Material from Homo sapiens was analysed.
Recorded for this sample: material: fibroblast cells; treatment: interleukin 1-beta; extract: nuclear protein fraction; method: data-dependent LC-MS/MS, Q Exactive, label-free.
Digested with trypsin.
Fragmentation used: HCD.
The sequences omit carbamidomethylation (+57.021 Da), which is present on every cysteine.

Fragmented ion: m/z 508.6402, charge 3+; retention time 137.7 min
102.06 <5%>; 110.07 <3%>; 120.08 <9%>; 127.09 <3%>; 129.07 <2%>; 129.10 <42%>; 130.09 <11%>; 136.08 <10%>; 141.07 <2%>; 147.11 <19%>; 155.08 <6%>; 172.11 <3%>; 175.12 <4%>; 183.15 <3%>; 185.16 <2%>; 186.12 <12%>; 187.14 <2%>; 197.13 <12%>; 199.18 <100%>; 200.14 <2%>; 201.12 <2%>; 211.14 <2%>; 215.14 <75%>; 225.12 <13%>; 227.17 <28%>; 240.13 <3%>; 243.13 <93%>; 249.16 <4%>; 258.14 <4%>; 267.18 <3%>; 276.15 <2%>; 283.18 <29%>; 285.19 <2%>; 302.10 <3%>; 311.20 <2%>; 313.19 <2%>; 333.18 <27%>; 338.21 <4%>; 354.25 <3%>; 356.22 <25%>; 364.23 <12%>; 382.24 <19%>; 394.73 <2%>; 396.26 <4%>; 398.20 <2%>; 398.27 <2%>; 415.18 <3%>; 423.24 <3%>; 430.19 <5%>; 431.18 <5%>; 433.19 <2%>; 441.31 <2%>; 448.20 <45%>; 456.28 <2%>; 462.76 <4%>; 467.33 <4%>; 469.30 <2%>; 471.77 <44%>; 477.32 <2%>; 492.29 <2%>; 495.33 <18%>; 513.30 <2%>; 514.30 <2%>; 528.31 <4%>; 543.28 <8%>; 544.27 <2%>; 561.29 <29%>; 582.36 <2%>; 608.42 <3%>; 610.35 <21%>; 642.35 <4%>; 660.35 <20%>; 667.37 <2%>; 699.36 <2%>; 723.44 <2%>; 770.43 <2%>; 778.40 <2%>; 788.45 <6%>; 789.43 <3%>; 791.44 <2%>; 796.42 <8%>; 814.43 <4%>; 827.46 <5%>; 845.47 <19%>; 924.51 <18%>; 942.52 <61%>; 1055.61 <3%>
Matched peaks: a2 = 199.18 | int(LE) = 243.13 | int(LE-CO) = 215.14 | y9 = 942.52 | y4 = 448.20 | y9++ = 471.77 | y1-H2O = 129.10 | int(PGK) = 283.18 | y5 = 561.29 | b2 = 227.17 | y3 = 333.18 | b3 = 356.22 | int(PGKVLN(deam)) = 610.35 | y6 = 660.35 | y1 = 147.11 | int(PGKV) = 382.24 | y8 = 845.47 | int(PGKVL) = 495.33 | y9-H2O = 924.51 | int(LE-H2O) = 225.12 | int(GK) = 186.12 | y1-NH3 = 130.09 | y5-H2O = 543.28 | y7 = 788.45 | int(PG) = 155.08 | y4-H2O = 430.19 | y4-NH3 = 431.18 | y8-H2O = 827.46 | immonium E = 102.06 | y10++ = 528.31 | y9-H2O++ = 462.76 | b3-H2O = 338.21 | y6-H2O = 642.35 | int(LPGK) = 396.26 | y2-H2O = 258.14 | y10 = 1055.61 | int(LP-CO) = 183.15 | int(N(deam)GE) = 302.10 | int(PG-CO) = 127.09 | y8++ = 423.24 | int(LN(deam)GE) = 415.18 | y7-H2O = 770.43 | a4 = 441.31 | y2 = 276.15 | b4 = 469.30 | y7++ = 394.73 | int(GKV) = 285.19 | int(LP) = 211.14 | int(KVLN(deam)) = 456.28 | int(GKVL) = 398.27
Putative peptide: LLELLPGKVLN(deam)GEK
P(correct): 99%
Alternative assignments: none in contention
Modifications: deamidation on N11
Molecular formula: C70H122N16O21
Calculated monoisotopic mass: 1522.8970 Da
Mass error: +1.1 ppm
Explained intensity: 87%
Source protein: Cleavage and polyadenylation specificity factor subunit 7 (CPSF7, Q8N684)
Residues: 141-154
Neutral mass: 1522.899 Da
Residues the ladder does not order: none